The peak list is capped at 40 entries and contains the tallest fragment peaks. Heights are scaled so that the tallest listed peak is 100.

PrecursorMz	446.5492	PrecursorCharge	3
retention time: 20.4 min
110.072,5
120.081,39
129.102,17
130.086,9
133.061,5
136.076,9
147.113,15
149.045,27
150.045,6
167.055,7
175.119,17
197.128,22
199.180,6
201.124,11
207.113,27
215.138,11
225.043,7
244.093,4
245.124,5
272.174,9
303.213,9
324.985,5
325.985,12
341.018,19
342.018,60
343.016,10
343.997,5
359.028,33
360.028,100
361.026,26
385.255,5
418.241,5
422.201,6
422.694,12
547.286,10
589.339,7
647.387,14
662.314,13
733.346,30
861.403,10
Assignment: ELSFQADEDRK
Confidence: 99%
Formula: C56H88N16O22
Calculated monoisotopic mass: 1336.6259 Da
Precursor mass error: -0.1 ppm
Share of listed intensity explained: 28%
Bond coverage: 7 of 10
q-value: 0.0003
Protein: Myosin heavy chain, muscle isoform X13 (LOC409843, A0A7M7IMM0)
Position in protein: 1853-1863
Fragment annotation: 147.113 y1 | 303.213 y2 | 418.241 y3 | 547.286 y4 | 662.314 y5 | 733.346 y6 | 861.403 y7 | 129.102 y1-H2O | 130.086 y1-NH3 | 422.201 y7-H2O 2+ | 422.694 y7-NH3 2+ | 215.138 a2 | 120.081 Imm-F

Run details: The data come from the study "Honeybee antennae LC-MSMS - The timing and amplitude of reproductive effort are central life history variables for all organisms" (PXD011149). Material from Apis mellifera was analysed. Peptides were produced with trypsin as the protease. Instrument for these spectra: Q Exactive.